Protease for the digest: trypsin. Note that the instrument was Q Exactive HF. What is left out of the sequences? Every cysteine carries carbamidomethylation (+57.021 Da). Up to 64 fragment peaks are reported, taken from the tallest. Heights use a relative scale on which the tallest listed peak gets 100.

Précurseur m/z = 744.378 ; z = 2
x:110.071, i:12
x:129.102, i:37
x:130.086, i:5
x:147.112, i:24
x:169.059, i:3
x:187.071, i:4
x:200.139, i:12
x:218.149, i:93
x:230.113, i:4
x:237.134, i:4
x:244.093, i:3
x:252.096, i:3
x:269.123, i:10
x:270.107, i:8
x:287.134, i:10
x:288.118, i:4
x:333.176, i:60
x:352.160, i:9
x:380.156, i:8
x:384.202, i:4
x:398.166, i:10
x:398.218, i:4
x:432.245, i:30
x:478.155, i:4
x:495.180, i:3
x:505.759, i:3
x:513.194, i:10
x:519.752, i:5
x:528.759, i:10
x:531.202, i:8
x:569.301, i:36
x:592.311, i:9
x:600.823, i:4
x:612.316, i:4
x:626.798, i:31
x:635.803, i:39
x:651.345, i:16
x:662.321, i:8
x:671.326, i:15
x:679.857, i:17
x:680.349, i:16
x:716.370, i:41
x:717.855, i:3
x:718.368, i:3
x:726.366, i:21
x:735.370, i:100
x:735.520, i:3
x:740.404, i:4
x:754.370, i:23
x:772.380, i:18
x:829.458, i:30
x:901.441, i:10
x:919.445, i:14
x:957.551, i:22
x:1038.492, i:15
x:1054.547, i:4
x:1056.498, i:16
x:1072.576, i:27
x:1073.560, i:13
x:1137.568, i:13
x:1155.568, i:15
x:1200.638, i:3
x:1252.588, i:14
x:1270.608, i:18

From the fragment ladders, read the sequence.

For the precursor at m/z 744.378 in charge state 2+, the neutral mass is 1486.741 Da.

Reading the y ions from the C-terminus, with water plus a proton (19.018) as the start:
y1 147.112: +128.094 = K
y2 218.149: +71.037 = A
y3 333.176: +115.027 = D
y4 432.245: +99.069 = V
y5 569.301: +137.056 = H
y6 716.370: +147.069 = F
y7 829.458: +113.088 = L/I
y8 957.551: +128.093 = K
y9 1072.576: +115.025 = D
y10 1200.638: +128.062 = Q
Subtract the last y ion from the whole peptide (MH+): 287.11 = a gap (could be T + W, in either order)

With a proton (1.007) as the starting point, the b ladder from the N-terminus reads:
b(n) 187.071: +186.064 = a gap (could be W, or A + D, or E + G, in either order)
b(n) 288.118: +101.047 = T
b(n) 531.202: +243.084 = a gap (could be D + Q, or E + N, or G + W, in either order)
b(n) 772.380: +241.178 = a gap (could be K + L/I, in either order)
b(n) 919.445: +147.065 = F
b(n) 1056.498: +137.053 = H
b(n) 1155.568: +99.070 = V
b(n) 1270.608: +115.040 = D
Taking water and the last b ion from MH+ leaves 199.13 = a gap (could be A + K, in either order)

Putting the steps together: <186.064>TQDKLFHVDAK. This is not a full sequence. I and L are not distinguished.

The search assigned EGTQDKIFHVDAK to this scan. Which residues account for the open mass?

EG accounts for the 186.064 gap (calc. 186.064).
The peptide's calculated mass is 1486.742 Da.

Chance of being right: 0.99
Peak identities: 735.370 [precursor-18^2]; 218.149 [y2]; 333.176 [y3]; 716.370 [y6]; 635.803 [b11^2]; 129.102 [y1-18]; 569.301 [y5]; 626.798 [b11-18^2]; 829.458 [y7]; 432.245 [y4]; 1072.576 [y9]; 147.112 [y1]; 754.370 [b7-18]; 957.551 [y8]; 1270.608 [b11]; 772.380 [b7]; 679.857 [y12^2]; 651.345 [y11^2]; 1056.498 [b9]; 1155.568 [b10]; 671.326 [b12^2]; 1038.492 [b9-18]; 919.445 [b8]; 1252.588 [b11-18]; 1137.568 [b10-18]; 200.139 [y2-18]; 110.071 [Imm-H]; 287.134 [int GTQ]; 513.194 [b5-18]; 398.166 [b4-18]; 901.441 [b8-18]; 269.123 [int GTQ-18]; 528.759 [b9^2]; 352.160 [int HVD]; 592.311 [y10-17^2]; 270.107 [b3-18]; 531.202 [b5]; 662.321 [b12-18^2]; 519.752 [b9-18^2]; 130.086 [y1-17]; 187.071 [b2]; 288.118 [b3]; 600.823 [y10^2]; 237.134 [int HV]; 230.113 [int TQ]; 384.202 [int FHV]; 398.218 [int IFH]; 1200.638 [y10]; 244.093 [int QD]; 169.059 [b2-18]